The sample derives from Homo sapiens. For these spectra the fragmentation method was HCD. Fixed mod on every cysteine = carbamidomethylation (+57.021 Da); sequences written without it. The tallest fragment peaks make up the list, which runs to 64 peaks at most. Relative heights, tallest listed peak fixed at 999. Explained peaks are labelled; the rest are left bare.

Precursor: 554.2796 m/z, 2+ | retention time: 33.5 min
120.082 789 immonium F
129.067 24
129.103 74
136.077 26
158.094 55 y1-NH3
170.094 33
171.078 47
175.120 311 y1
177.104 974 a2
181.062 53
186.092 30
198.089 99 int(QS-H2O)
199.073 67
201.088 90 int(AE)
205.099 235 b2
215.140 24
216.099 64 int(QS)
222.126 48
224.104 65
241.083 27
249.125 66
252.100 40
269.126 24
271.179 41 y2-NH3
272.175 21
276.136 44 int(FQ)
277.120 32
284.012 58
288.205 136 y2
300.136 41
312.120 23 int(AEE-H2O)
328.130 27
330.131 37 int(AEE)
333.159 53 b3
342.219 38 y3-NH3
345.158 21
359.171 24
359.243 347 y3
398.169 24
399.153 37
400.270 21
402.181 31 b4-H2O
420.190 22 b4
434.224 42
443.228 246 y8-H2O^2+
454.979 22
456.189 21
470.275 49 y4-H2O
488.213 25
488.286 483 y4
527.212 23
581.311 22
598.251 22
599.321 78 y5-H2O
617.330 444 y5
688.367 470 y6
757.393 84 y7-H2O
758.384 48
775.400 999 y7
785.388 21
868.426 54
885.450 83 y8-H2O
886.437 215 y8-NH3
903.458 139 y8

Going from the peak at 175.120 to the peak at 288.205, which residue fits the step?
The interval measures 113.085 and matches leucine or isoleucine (L/I), residue mass 113.084.

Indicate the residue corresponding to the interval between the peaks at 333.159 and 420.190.
With a residue mass of 87.032, serine (S) matches the gap of 87.031.

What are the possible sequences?
GFQSAEEALR, 0.99

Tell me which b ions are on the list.
b2, b3 and b4.